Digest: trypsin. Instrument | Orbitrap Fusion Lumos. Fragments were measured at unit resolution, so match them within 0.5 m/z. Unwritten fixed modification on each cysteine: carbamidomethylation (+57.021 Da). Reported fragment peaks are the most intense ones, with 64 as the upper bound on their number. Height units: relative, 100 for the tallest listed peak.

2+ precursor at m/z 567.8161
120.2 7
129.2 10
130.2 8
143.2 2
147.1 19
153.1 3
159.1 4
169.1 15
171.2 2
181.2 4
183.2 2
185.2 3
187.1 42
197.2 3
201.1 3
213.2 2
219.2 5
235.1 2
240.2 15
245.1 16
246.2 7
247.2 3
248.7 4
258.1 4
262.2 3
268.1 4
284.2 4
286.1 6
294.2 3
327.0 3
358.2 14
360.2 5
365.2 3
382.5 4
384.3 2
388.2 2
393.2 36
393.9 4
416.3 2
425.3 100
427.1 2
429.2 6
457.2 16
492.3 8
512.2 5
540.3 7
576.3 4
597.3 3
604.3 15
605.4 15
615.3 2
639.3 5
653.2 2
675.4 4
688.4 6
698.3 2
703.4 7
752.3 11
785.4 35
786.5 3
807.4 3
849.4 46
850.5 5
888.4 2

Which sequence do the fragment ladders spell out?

Charge 2+ and m/z 567.8161 put the neutral mass of the precursor at 1133.618 Da.

y series (read from the C-terminus; start 19.018, water plus a proton):
y1 147.1: +128.1 = K/Q
y2 246.2: +99.1 = V
y3 393.2: +147.0 = F
y4 492.3: +99.1 = V
y5 605.4: +113.1 = L/I
y6 752.3: +146.9 = perhaps F, or M(+15.99)
y7 849.4: +97.1 = P
From the final y ion to the whole peptide (MH+): 285.2 = possibly E + R, or V + W (order not shown)

b ladder from the N-terminus, baseline proton = 1.007:
b? 187.1: +186.1 = possibly W, or A + D, or E + G, or S + V (order not shown)
b? 286.1: +99.0 = V

Reading, N- to C-terminus: [186.1 Da]VP[146.9 Da]LVFV(K/Q) (unresolved stretches are given as masses). I and L are not distinguished.

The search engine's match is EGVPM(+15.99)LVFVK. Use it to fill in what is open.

EG accounts for the 186.1 gap (calc. 186.064).
M(+15.99) accounts for the 146.9 gap (calc. 147.035).
Calculated mass 1133.615 Da; observed 1133.618 Da.

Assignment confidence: 0.99
Matched peaks: 120.2 immonium F, 129.2 y1-H2O, 147.1 y1, 159.1 a2, 169.1 b2-H2O, 187.1 b2, 246.2 y2, 258.1 a3, 268.1 b3-H2O, 286.1 b3, 365.2 b4-H2O, 393.2 y3, 425.3 y7^2, 492.3 y4, 512.2 b5-H2O, 605.4 y5, 615.3 a6, 752.3 y6, 849.4 y7, 850.5 y7 13C